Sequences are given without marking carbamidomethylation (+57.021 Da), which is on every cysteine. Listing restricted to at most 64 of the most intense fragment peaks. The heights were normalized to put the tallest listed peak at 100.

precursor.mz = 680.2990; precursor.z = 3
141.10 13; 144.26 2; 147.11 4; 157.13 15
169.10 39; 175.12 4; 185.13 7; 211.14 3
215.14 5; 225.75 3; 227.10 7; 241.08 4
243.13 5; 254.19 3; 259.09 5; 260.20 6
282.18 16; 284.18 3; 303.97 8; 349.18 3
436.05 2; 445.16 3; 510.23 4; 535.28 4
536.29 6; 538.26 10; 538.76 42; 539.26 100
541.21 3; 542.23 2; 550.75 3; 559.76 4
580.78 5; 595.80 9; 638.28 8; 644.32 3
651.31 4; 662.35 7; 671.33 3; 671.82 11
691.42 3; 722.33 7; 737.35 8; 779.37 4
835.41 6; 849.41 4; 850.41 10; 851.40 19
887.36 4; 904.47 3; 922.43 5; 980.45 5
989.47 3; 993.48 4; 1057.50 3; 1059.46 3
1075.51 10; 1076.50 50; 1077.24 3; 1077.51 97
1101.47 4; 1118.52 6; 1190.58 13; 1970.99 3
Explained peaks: 147.11 [y(1)+ +K] | 510.23 [y(4)+ +M(ox)SE] | 638.28 [y(5)+ +Q] | 737.35 [y(6)+ +V] | 851.40 [y(7)+ +N] | 922.43 [y(8)+ +A] | 185.13 [b(2)+ +AL] | 887.36 [b(8)+] | 157.13 [a(2)+]
Peptide: ALEGEEEEETANVQM(ox)SEK - 90%
Calculated mass: 2037.8685 Da
Precursor mass error: +3.3 ppm
Intensity explained: 11%
Species: Bos taurus
Residues whose order the peaks leave open: A1-L2, E3-E8, E9-T10, M15-E17

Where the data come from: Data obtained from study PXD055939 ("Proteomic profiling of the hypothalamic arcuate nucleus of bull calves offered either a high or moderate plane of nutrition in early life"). Species: Bos taurus. Sample conditions: material: hypothalamic arcuate nucleus. Digest: trypsin. Measured on Q Exactive HF (HCD).